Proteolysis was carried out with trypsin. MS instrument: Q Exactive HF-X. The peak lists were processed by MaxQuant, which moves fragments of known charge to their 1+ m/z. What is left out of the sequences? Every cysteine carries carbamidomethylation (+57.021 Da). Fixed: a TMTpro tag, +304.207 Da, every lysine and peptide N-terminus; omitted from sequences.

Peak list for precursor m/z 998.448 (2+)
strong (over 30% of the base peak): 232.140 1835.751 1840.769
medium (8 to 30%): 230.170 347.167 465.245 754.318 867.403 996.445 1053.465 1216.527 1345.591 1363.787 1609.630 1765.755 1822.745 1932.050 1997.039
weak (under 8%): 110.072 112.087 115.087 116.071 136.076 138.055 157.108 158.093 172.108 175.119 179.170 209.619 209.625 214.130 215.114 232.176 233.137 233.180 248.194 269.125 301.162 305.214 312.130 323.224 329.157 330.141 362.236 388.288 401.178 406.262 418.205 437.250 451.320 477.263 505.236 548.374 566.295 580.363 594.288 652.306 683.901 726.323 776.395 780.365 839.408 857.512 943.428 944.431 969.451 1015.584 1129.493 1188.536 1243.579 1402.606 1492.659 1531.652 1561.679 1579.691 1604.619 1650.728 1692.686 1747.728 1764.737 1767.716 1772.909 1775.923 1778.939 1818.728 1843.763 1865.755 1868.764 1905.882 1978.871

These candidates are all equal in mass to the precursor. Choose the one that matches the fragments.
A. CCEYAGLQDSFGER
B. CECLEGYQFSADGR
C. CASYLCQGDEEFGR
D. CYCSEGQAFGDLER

Answer: B, CECLEGYQFSADGR.

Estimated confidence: 0.99
Peak labels: 112.09 = imm R-NH3 | 136.08 = imm Y | 157.11 = y1-H2O | 158.09 = y1-NH3 | 175.12 = y1 | 214.13 = y2-H2O | 215.11 = y2-NH3 | 232.14 = y2 | 305.21 = whole tag | 329.16 = y3-H2O | 330.14 = y3-NH3 | 347.17 = y3 | 401.18 = y4-NH3 | 418.21 = y4 | 437.25 = a1 | 465.25 = b1 | 505.24 = y5 | 566.30 = a2 | 594.29 = b2 | 652.31 = y6 | 726.32 = a3 | 754.32 = b3 | 780.37 = y7 | 839.41 = a4 | 867.40 = b4 | 943.43 = y8 | 996.45 = b5 | 1053.47 = b6 | 1129.49 = y10 | 1188.54 = a7 | 1216.53 = b7 | 1402.61 = y12 | 1531.65 = y13 | 1747.73 = b12-NH3